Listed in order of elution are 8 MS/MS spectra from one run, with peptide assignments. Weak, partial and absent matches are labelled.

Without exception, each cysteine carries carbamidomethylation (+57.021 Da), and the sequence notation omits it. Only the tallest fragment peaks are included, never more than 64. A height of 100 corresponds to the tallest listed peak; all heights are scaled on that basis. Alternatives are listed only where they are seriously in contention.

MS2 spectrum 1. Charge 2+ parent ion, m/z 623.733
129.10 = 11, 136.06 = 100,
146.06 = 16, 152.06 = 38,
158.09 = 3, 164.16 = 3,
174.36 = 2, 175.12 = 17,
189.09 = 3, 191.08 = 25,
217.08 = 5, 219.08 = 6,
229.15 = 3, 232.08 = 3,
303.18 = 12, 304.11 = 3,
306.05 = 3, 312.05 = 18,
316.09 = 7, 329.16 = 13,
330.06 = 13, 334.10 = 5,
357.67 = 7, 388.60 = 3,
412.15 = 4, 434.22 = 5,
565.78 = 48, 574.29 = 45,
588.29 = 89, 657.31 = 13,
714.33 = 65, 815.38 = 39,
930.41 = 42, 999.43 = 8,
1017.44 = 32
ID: MSDTGS[Phospho]PGMQR - secure
Protein's organism: Homo sapiens | Residues whose order the peaks leave open: M1-S2, T4-S6, P7-G8
Interpreted peaks: 588.29: y5; 714.33: y7-H3PO4; 930.41: y9-H3PO4; 815.38: y8-H3PO4; 1017.44: y10-H3PO4; 191.08: a2; 175.12: y1; 329.16: y6-H3PO4++; 657.31: y6-H3PO4; 303.18: y2; 357.67: y7-H3PO4++; 316.09: b3-H2O; 219.08: b2; 217.08: DT internal; 434.22: y3; 334.10: b3; 189.09: DT-CO internal; 304.11: SDT internal; 158.09: y1-NH3

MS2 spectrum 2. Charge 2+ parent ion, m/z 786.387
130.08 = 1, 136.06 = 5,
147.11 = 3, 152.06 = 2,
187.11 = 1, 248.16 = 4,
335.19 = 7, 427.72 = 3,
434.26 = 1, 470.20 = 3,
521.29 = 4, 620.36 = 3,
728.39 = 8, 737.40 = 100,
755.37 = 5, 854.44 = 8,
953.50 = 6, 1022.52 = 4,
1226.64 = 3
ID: S[Phospho]REDLTAVVSVSTK - probable / SREDLT[Phospho]AVVSVSTK - outside chance
The fragments leave the site open.
Protein's organism: Homo sapiens | Residues whose order the peaks leave open: S1-V8
Interpreted peaks for the leading candidate: 737.40: precursor-H3PO4++; 854.44: b8-H3PO4; 335.19: y3; 953.50: b9-H3PO4; 755.37: b7-H3PO4; 521.29: y5; 248.16: y2; 427.72: b8-H3PO4++; 1226.64: b12-H3PO4; 147.11: y1; 470.20: b4-H3PO4; 620.36: y6; 434.26: y4; 130.08: y1-NH3; 187.11: VS internal

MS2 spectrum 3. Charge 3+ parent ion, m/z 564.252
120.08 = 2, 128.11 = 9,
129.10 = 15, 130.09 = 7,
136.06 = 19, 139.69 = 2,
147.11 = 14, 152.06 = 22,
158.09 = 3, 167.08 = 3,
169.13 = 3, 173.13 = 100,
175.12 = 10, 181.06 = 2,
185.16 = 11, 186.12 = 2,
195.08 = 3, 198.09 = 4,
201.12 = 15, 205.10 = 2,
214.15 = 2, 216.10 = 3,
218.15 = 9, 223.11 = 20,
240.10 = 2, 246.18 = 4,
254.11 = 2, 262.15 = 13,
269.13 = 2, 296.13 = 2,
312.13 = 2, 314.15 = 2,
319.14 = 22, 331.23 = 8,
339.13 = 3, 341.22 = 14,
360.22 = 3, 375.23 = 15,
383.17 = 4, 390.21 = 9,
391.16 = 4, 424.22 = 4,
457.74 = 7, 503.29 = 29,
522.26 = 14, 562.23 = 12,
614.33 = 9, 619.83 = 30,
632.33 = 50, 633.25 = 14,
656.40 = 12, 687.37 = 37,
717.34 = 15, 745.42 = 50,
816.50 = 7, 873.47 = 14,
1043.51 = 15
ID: S[Phospho]YSAGNASQLEQLSR - uncertain / SYS[Phospho]AGNASQLEQLSR - outside chance
The fragments leave the site open.
Protein's organism: Homo sapiens
Interpreted peaks for the leading candidate: 632.33: y5; 745.42: y6; 503.29: y4; 375.23: y3; 873.47: y7; 262.15: y2; 562.23: b6-H3PO4; 175.12: y1; 614.33: y5-H2O; 198.09: SAG-H2O internal; 391.16: b4-H3PO4; 158.09: y1-NH3; 216.10: SAG internal; 314.15: AGNA internal

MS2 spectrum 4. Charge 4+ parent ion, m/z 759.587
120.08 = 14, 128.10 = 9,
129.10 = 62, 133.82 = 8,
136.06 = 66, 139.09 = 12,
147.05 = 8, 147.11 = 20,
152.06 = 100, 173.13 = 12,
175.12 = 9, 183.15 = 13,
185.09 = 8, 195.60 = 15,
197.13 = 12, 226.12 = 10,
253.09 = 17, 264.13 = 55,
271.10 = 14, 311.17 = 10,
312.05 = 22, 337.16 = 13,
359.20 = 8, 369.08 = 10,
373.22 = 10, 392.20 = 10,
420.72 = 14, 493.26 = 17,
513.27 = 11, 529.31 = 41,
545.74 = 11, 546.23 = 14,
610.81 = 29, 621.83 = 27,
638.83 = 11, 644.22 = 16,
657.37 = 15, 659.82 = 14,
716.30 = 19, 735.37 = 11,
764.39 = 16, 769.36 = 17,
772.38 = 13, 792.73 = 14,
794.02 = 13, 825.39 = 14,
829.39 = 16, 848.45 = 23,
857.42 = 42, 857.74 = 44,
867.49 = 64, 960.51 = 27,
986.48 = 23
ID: NSS[Phospho]PPPS[Phospho]PNKNNNAVDSGIHLTIEMNK - favoured / NS[Phospho]SPPPS[Phospho]PNKNNNAVDSGIHLTIEMNK - outside chance
The fragments leave the site open.
Protein's organism: Homo sapiens
Interpreted peaks for the leading candidate: 129.10: y1-H2O; 621.83: y11++; 848.45: y7; 147.11: y1; 493.26: y8++; 764.39: y14++; 271.10: b3-H3PO4; 735.37: y6; 369.08: b3; 392.20: y3

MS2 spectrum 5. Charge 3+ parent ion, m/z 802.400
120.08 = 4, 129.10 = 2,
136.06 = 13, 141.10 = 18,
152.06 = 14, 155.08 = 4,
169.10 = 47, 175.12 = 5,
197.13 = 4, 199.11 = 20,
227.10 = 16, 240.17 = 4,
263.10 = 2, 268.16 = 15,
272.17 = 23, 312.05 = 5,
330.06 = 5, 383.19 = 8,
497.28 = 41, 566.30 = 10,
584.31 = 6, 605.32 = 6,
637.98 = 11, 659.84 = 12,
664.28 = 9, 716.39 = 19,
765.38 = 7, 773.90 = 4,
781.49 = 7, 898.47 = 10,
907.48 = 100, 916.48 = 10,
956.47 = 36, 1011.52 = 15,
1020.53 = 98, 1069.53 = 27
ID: APVPEPGLDLSLSPRPDS[Phospho]PQPR - favoured / APVPEPGLDLSLS[Phospho]PRPDSPQPR - outside chance
The fragments leave the site open.
Protein's organism: Homo sapiens
Interpreted peaks for the leading candidate: 907.48: y17-H3PO4++; 1020.53: y19-H3PO4++; 169.10: b2; 497.28: y4; 956.47: y17++; 1069.53: y19++; 272.17: y2; 199.11: PE-CO internal; 716.39: y13-H3PO4++; 141.10: a2; 227.10: PE internal; 268.16: b3; 659.84: y12-H3PO4++; 566.30: y5-H3PO4; 664.28: y5; 383.19: PGLD internal; 765.38: y13++; 175.12: y1; 155.08: PG internal; 197.13: PV internal; 240.17: a3; 773.90: y14-H3PO4++

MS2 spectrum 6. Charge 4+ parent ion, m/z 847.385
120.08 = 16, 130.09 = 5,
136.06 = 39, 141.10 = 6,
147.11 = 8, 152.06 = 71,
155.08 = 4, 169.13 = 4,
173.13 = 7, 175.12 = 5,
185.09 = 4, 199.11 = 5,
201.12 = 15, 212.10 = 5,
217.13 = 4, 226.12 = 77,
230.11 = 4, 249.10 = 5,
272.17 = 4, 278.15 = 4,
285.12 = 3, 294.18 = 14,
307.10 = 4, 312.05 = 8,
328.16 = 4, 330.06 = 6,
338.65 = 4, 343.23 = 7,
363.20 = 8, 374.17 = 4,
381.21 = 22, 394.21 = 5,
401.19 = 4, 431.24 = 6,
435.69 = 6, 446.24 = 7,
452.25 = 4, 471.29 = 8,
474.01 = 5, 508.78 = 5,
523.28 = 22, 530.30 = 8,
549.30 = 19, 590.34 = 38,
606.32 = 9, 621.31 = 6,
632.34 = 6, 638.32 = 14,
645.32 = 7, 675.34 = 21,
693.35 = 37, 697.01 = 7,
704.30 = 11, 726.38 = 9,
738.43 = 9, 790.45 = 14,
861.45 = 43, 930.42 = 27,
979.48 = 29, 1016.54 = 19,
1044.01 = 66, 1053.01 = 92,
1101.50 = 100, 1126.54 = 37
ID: TQT[Phospho]PPVSPAPQPTEERLPSS[Phospho]PVYEDAASFK - favoured / TQT[Phospho]PPVSPAPQPTEERLPS[Phospho]SPVYEDAASFK - outside chance / TQTPPVS[Phospho]PAPQPTEERLPSS[Phospho]PVYEDAASFK - outside chance
The fragments leave the site open.
Interpreted peaks for the leading candidate: 1053.01: y19-H3PO4++; 861.45: b9-H3PO4; 1126.54: y10; 693.35: b7-H3PO4; 930.42: y8; 523.28: y5; 381.21: y3; 549.30: PPVSPA internal; 120.08: immonium F; 294.18: y2; 638.32: y6; 704.30: b6; 606.32: b6-H3PO4; 726.38: PTEERL internal; 147.11: y1; 363.20: y3-H2O; 394.21: PAPQ internal; 130.09: y1-NH3; 212.10: b2-H2O; 452.25: y4; 230.11: b2

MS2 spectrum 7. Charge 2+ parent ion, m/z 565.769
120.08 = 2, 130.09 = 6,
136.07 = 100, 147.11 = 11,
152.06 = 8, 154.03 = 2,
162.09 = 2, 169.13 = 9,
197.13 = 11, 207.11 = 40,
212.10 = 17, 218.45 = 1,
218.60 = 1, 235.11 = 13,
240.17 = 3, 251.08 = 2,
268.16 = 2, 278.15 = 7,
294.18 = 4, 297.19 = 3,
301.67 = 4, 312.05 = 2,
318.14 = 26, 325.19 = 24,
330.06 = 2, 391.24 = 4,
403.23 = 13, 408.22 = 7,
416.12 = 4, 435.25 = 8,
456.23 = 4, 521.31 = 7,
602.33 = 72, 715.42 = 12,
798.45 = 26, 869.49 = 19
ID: YAT[Phospho]LPNIMK - secure
Protein's organism: Homo sapiens | Residues whose order the peaks leave open: Y1-A2, P5-N6
Interpreted peaks: 136.07: immonium Y; 602.33: y5; 207.11: a2; 318.14: b3-H3PO4; 798.45: y7-H3PO4; 325.19: LPN internal; 869.49: y8-H3PO4; 212.10: PN internal; 235.11: b2; 715.42: y6; 147.11: y1; 435.25: y8-H3PO4++; 278.15: y2; 130.09: y1-NH3; 416.12: b3; 456.23: PNIM internal; 301.67: y5++; 391.24: y3

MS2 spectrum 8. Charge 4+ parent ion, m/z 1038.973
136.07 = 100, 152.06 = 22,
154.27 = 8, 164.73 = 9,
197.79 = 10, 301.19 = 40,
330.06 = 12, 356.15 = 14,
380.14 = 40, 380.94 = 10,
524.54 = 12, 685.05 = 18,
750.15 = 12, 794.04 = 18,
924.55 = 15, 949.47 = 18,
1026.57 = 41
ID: TDYYPEEMS[Phospho]PPLMNSVS[Phospho]PPQALLQENHPSVIVQPGK - outside chance / TDYYPEEMS[Phospho]PPLMNS[Phospho]VSPPQALLQENHPSVIVQPGK - outside chance / TDYYPEEMSPPLMNS[Phospho]VS[Phospho]PPQALLQENHPSVIVQPGK - outside chance
The fragments leave the site open.
Interpreted peaks for the leading candidate: 1026.57: y19++; 380.14: b3; 301.19: y3; 924.55: y9; 356.15: PEE internal

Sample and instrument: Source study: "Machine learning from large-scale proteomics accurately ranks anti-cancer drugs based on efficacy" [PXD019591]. The sample analysed here came from Homo sapiens. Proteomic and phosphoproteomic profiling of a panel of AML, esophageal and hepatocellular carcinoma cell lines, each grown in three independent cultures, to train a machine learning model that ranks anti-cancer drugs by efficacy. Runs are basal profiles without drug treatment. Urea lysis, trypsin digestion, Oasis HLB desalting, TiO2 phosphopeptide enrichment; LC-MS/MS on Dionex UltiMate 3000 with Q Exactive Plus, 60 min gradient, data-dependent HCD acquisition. Digest: trypsin. The data come from Q Exactive Plus.